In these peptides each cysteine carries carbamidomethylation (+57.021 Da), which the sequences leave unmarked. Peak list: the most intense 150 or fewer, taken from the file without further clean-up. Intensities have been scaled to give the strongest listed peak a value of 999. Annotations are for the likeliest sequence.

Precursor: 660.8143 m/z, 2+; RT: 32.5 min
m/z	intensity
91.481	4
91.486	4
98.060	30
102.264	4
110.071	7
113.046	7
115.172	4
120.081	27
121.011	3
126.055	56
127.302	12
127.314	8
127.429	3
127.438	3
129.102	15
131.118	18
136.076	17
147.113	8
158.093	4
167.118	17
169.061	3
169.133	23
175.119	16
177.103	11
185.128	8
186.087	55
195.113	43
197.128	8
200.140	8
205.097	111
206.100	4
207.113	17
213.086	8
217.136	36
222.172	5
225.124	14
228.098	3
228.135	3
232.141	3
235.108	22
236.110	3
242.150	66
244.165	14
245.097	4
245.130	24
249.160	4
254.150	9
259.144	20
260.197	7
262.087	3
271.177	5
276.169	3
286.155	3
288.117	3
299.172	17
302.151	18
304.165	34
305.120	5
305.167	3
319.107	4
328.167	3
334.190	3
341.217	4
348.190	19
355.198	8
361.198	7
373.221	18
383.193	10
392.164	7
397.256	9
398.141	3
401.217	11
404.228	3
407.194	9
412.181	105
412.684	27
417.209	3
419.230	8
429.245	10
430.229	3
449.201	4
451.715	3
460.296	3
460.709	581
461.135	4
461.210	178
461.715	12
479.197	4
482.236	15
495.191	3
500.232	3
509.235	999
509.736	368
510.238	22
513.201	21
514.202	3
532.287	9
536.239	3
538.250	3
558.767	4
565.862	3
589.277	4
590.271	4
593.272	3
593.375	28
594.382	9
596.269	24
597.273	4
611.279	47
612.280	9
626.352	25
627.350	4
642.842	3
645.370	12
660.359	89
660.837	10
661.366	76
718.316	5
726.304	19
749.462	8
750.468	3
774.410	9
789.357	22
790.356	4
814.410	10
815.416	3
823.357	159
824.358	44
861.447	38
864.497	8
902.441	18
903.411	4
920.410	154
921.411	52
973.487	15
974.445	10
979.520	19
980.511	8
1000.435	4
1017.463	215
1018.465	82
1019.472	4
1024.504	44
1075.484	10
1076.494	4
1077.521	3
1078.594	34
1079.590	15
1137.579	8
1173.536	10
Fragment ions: immonium F (120.08) | immonium Y (136.08) | y1-NH3 (158.09) | internal PP-CO (167.12) | internal VP-CO (169.13) | y1 (175.12) | a2 (177.10) | internal PP (195.11) | internal VP (197.13) | b2 (205.10) | b2 isotope (206.10) | internal PD (213.09) | y2 (232.14) | internal GVP (254.15) | a3 (276.17) | b3-H2O (286.16) | b3 (304.17) | b3 isotope (305.17) | a4 (373.22) | b4 (401.22) | internal PPPD (407.19) | y7²⁺ (412.18) | y7²⁺ isotope (412.68) | y8²⁺ (460.71) | y8²⁺ isotope (461.21) | y8²⁺ 2nd isotope (461.72) | y4 (482.24) | y9-H2O²⁺ (500.23) | y9²⁺ (509.24) | y9²⁺ isotope (509.74) | y9²⁺ 2nd isotope (510.24) | y10²⁺ (558.77) | y5-H2O (593.27) | y5 (611.28) | y5 isotope (612.28) | y6 (726.30) | y7 (823.36) | y7 isotope (824.36) | y8 (920.41) | y8 isotope (921.41) | y9-NH3 (1000.44) | y9 (1017.46) | y9 isotope (1018.47) | y9 2nd isotope (1019.47)
Rank 1: FGVPPPDESYGR
Confidence: 0.99
Modifications: none | Elemental formula: C60H85N15O19 | Calculated monoisotopic mass: 1319.6146 Da | Mass error: -0.4 ppm | Bonds covered: 9 of 11 | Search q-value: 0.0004 | Order taken from the database: F1-G2, S9-Y10

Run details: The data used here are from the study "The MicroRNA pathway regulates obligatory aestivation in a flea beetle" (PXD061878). Organism of origin: Psylliodes chrysocephalus. The peptides result from digestion with trypsin. Data were collected with HCD fragmentation on Q Exactive.